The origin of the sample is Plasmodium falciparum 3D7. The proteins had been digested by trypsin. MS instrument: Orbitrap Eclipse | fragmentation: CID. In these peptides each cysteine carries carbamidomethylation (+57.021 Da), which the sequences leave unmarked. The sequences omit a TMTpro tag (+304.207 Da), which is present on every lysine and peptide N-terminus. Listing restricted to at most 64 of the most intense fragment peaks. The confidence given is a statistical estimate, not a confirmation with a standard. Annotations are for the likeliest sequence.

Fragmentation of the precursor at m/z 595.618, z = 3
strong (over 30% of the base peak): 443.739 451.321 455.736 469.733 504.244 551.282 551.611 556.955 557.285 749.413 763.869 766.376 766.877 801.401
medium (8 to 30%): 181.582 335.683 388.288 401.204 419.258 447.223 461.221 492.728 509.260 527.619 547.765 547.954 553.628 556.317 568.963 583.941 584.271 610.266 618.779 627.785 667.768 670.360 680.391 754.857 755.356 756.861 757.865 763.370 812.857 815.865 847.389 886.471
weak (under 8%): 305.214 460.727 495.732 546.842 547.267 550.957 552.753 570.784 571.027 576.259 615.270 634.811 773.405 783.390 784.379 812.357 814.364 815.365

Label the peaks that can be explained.
451.321 is y1 +K, 680.391 is y3 +ND, 847.389 is y4 +S[Phospho], 492.728 is y5++ +H, 615.270 is y7++ +NM, 419.258 is b1 +N, 556.317 is b2 +H, 670.360 is b3 +N, 335.683 is b3++, 801.401 is b4 +M, 401.204 is b4++, 469.733 is b5++ +H, 667.768 is b8++ +S[Phospho]ND, 749.413 is y4-H3PO4, 886.471 is y5-H3PO4, 443.739 is y5-H3PO4++, 509.260 is y6-H3PO4++, 634.811 is y8-H3PO4++, 783.390 is b4-H2O, 784.379 is b4-NH3, 460.727 is b5-H2O++, 461.221 is b5-NH3++, 504.244 is b6-H3PO4++, 618.779 is b8-H3PO4++, 773.405 is a4, 305.214 is tag ion

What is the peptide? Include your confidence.
NHNMHS[Phospho]NDK [99%]

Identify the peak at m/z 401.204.
The peak at m/z 401.204 is b4++: the first 4 residues (NHNM), charge 2+.

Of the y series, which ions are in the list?
y1, y3, y4, y5 and y7.

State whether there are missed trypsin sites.
No, none.